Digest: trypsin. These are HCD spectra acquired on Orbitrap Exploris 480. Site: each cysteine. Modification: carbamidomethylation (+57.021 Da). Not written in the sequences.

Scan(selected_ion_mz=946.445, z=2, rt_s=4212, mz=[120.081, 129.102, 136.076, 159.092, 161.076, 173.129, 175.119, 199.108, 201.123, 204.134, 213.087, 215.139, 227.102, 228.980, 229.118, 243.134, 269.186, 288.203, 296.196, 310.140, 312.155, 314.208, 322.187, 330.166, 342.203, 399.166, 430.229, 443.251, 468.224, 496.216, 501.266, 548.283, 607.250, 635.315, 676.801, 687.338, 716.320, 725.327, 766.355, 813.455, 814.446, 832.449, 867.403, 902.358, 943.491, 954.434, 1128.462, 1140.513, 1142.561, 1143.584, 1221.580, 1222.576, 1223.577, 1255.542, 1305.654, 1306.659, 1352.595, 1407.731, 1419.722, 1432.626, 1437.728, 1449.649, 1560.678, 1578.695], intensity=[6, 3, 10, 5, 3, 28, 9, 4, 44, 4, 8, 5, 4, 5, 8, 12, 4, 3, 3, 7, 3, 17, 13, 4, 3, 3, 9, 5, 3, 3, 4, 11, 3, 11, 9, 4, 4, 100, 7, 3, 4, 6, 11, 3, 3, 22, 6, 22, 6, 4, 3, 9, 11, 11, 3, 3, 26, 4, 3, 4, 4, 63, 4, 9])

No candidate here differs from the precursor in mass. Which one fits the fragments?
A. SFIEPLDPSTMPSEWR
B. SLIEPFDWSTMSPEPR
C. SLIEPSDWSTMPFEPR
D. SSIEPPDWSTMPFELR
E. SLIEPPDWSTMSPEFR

E, that is, SLIEPPDWSTMSPEFR.

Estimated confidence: confident, 99%
Assigned peaks:
- 120.081: imm. F
- 159.092: imm. W
- 173.129: a2
- 175.119: y1
- 199.108: internal-EP-CO
- 201.123: b2
- 213.087: internal-PD
- 215.139: internal-IE-CO
- 227.102: internal-EP
- 243.134: internal-IE
- 296.196: b3-H2O
- 310.140: internal-PPD
- 314.208: b3
- 322.187: y2
- 399.166: internal-PDW
- 443.251: b4
- 496.216: internal-PPDW
- 548.283: y4
- 635.315: y5
- 676.801: y11(2+)
- 716.320: y12-H2O(2+)
- 725.327: y12(2+)
- 766.355: y6
- 867.403: y7
- 954.434: y8
- 1140.513: y9
- 1255.542: y10
- 1352.595: y11
- 1432.626: y12-NH3
- 1449.649: y12
- 1560.678: y13-H2O
- 1578.695: y13